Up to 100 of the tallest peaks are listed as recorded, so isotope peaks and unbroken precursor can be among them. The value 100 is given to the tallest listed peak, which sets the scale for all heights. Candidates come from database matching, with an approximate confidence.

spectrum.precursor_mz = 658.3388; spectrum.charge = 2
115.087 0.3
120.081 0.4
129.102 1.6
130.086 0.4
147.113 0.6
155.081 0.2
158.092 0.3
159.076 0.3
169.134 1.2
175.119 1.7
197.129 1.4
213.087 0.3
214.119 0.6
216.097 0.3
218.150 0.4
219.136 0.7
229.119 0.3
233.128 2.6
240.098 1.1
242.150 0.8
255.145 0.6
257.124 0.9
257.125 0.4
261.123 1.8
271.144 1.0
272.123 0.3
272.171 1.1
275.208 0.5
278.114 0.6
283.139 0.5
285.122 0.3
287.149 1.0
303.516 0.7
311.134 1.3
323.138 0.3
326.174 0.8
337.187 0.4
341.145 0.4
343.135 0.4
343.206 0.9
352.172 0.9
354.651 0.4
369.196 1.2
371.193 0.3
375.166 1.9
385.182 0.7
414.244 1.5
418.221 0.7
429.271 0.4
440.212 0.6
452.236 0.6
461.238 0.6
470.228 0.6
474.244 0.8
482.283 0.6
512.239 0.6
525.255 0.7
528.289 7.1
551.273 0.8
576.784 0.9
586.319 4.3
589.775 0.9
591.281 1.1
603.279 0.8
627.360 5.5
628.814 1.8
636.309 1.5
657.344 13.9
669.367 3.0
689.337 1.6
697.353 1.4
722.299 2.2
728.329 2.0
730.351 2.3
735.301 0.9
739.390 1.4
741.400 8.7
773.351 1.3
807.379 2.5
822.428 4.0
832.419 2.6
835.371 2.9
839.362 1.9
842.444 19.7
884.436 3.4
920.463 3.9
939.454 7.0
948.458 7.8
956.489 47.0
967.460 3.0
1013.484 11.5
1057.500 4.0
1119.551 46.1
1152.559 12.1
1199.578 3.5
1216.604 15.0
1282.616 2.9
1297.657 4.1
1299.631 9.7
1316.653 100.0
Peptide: VPYNTNVNAAPR - almost certain, 99%
Calculated mass: 1314.6680 Da; Precursor error: -3.8 ppm; Matched intensity: 42%; Cleavages seen: 11 of 11; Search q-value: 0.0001; Source protein: Uncharacterized protein (CHLRE_14g610501v5, A0A2K3CX72); Organism: Chlamydomonas reinhardtii; Observed mass: 1314.663 Da; Residues the ladder does not order: none
Assigned peaks: 175.12: y1, 272.17: y2, 343.21: y3, 414.24: y4, 528.29: y5, 627.36: y6, 741.40: y7, 842.44: y8, 956.49: y9, 1119.55: y10, 1216.60: y11, 197.13: b2, 158.09: y1-NH3, 255.15: y2-NH3, 939.45: y9-NH3, 551.27: y10-H2O++, 1199.58: y11-NH3, 169.13: a2, 214.12: internal NV, 216.10: internal NT, 233.13: internal PY-CO, 257.12: internal NAA, 261.12: internal PY, 278.11: internal YN, 375.17: internal PYN
Apparently also in the isolation window: FREC(+57.02)ELIHGR/2 at m/z 658.83, with 369.20: y3, 482.28: y4, 835.37: b6, 884.44: y7, 948.46: b7, 1013.48: y8

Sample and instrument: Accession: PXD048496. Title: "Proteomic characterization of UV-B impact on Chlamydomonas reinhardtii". The sample is from Chlamydomonas reinhardtii. Sample conditions: material: cells, membrane-enriched pellet; treatment: control (UV-B blocked); time: 16 h; medium: High Salt Medium. Protein digestion was performed with trypsin. Source instrument: Q Exactive HF.